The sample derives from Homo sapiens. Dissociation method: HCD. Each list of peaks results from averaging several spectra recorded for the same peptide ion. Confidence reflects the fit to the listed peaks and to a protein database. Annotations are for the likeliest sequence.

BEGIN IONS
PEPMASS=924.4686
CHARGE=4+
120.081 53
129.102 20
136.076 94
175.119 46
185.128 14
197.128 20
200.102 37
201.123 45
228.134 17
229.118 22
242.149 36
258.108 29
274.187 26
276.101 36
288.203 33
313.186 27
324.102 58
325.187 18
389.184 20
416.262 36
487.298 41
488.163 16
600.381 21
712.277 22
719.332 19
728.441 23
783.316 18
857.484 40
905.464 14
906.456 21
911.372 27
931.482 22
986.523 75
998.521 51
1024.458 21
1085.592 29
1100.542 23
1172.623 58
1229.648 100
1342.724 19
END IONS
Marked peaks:
175.12	y1 +R
288.20	y2 +L
416.26	y3 +Q
487.30	y4 +A
600.38	y5 +L
728.44	y6 +Q
857.48	y7 +E
986.52	y8 +E
1085.59	y9 +V
1172.62	y10 +S
1229.65	y11 +G
1342.72	y12 +I
185.13	int LA
200.10	int AQ
201.12	int SL
229.12	int VE
242.15	int QL
258.11	int EQ
276.10	int M(+15.99)Q
313.19	int QLA
324.10	int YC(+57.02)
389.18	int M(+15.99)QL
136.08	Imm-Y
Match: NSLEETKGRYC(+57.02)M(+15.99)QLSQIQGLIGSVEEQLAQLR
Match confidence: 90%
PTMs: carbamidomethylation on C11 and oxidation on M12 | Calculated mass: 3693.8454 Da | Intensity explained: 70% | Bonds covered: 12 of 31 | Protein match: Keratin, type I cytoskeletal 16 (KRT16, P08779) | Residues: 359-390